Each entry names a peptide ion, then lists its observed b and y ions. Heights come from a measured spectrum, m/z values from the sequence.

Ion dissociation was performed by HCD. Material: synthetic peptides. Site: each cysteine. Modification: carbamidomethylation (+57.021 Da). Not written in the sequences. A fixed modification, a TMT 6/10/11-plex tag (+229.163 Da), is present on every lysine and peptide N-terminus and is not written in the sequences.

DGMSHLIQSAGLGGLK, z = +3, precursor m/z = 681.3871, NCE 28
345.197	120	b1
376.276	230	y1
379.179	689	b5++
435.721	999	b6++
466.292	10	y8++
489.360	90	y2
492.263	529	b7++
530.322	50	y9++
533.259	10	b3
546.381	290	y3
556.292	669	b8++
586.864	30	y10++
599.808	310	b9++
603.403	919	y4
620.291	50	b4
635.327	190	b10++
663.837	819	b11++
716.487	160	y5
720.379	320	b12++
748.890	160	b13++
757.350	120	b5
773.508	500	y6
777.401	70	b14++
833.943	60	b15++
844.545	180	y7
849.482	30	y15++
870.434	90	b6
931.577	240	y8
983.518	90	b7
1059.636	160	y9
1111.577	10	b8
1172.720	60	y10

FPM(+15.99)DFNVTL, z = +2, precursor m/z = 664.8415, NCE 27
132.102	70	y1
233.150	999	y2
332.218	42	y3
377.239	169	b1
621.327	169	b3
736.354	563	b4
883.422	281	b5
997.465	661	b6
1096.533	633	b7

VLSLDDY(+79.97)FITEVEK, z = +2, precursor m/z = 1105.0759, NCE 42
329.239	999	b1
376.276	599	y1
442.323	500	b2
505.318	300	y2
529.355	440	b3
604.387	200	y3
642.439	100	b4
733.429	110	y4
757.466	240	b5
834.477	230	y5
872.493	380	b6
947.561	90	y6
1094.630	40	y7
1115.522	90	b7
1262.591	60	b8

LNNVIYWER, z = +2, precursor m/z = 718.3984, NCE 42
175.119	999	y1
304.162	120	y2
343.254	300	b1
457.297	240	b2
490.241	110	y3
571.340	769	b3
653.304	110	y4
670.409	639	b4
766.388	60	y5
783.493	350	b5
865.457	50	y6
946.556	110	b6
979.500	50	y7
1093.542	110	y8
1132.635	10	b7
1261.678	50	b8

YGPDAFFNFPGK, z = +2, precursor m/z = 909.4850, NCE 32
376.276	130	y1
393.234	320	b1
433.297	40	y2
450.255	180	b2
530.350	999	y3
662.335	789	b4
677.418	260	y4
684.861	10	y10++
713.372	20	y11++
733.372	160	b5
791.461	190	y5
880.440	210	b6
938.530	200	y6
1027.509	120	b7
1085.598	110	y7
1141.552	250	b8
1156.635	360	y8
1271.662	20	y9
1288.620	260	b9
1368.715	80	y10
1425.736	170	y11
1442.694	20	b11

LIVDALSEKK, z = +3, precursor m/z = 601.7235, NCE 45
343.254	999	b1
367.270	80	y2++
376.276	380	y1
431.792	40	y3++
456.338	559	b2
475.308	70	y4++
531.850	50	y5++
555.407	160	b3
567.368	190	y6++
624.882	40	y7++
670.434	819	b4
674.416	90	y8++
714.447	20	b9++
730.958	70	y9++
733.534	100	y2
741.471	310	b5
854.555	140	b6
862.576	40	y3
941.587	60	b7
949.608	170	y4
1062.692	60	y5
1070.630	50	b8
1133.729	70	y6
1248.756	90	y7
1347.825	50	y8
1460.909	20	y9

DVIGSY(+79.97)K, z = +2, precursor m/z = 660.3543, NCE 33
345.197	849	b1
376.276	200	y1
444.266	939	b2
557.350	889	b3
614.371	170	b4
619.305	100	y2
701.403	90	b5
706.337	170	y3
763.359	999	y4
876.443	649	y5
944.433	60	b6
975.511	360	y6

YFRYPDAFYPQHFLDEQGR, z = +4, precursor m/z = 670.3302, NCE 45
175.119	350	y1
232.140	50	y2
245.124	20	y4++
348.705	140	b3++
360.199	180	y3
393.234	110	b1
430.237	50	b4++
478.763	20	b5++
489.242	400	y4
536.277	999	b6++
540.302	70	b2
571.795	390	b7++
604.269	190	y5
645.329	559	b8++
696.403	50	b3
717.353	320	y6
726.861	250	b9++
775.388	60	b10++
839.417	50	b11++
859.466	30	b4
864.421	320	y7
1001.480	100	y8
1071.546	200	b6
1142.583	110	b7
1226.591	40	y10
1289.652	110	b8
1452.715	40	b9

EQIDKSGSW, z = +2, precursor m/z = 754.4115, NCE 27
205.097	20	y1
292.129	20	y2
359.213	370	b1
487.271	270	b2
536.824	250	b5++
575.309	10	y8++
580.340	290	b6++
600.355	200	b3
608.851	300	b7++
652.367	759	b8++
715.382	999	b4
793.441	839	y5
908.468	190	y6
1021.552	110	y7
1149.610	200	y8
1303.726	10	b8

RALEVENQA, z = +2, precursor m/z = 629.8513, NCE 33
218.114	150	y2
332.156	90	y3
350.221	300	b4++
386.271	80	b1
399.755	90	b5++
464.277	539	b6++
521.298	669	b7++
570.393	40	b3
585.327	999	b8++
699.435	210	b4
798.503	140	b5
927.546	260	b6
1041.589	300	b7

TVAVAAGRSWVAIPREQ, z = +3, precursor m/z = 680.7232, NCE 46
147.076	130	y1
276.119	50	y2
331.218	539	b1
430.286	480	b2
432.220	40	y3
478.298	120	b8++
501.323	999	b3
521.814	90	b9++
529.273	470	y4
600.392	649	b4
614.854	210	b10++
642.357	110	y5
664.388	280	b11++
671.429	410	b5
699.906	230	b12++
713.394	280	y6
742.466	200	b6
756.448	30	b13++
770.423	20	y14++
799.488	90	b7
805.942	20	y15++
812.462	150	y7
855.476	40	y16++
998.542	90	y8
1085.574	100	y9
1241.675	30	y10
1327.768	50	b11
1398.806	20	b12

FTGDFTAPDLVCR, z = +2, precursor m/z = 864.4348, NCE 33
175.119	250	y1
335.150	80	y2
377.239	400	b1
434.218	50	y3
478.286	160	b2
535.308	70	b3
547.302	999	y4
650.335	799	b4
662.329	10	y5
759.382	200	y6
797.403	120	b5
830.419	110	y7
898.451	230	b6
931.467	100	y8
969.488	350	b7
1078.535	410	y9
1181.568	310	b9
1193.562	30	y10
1250.583	90	y11
1294.652	50	b10
1351.631	140	y12
1393.720	50	b11
1553.751	20	b12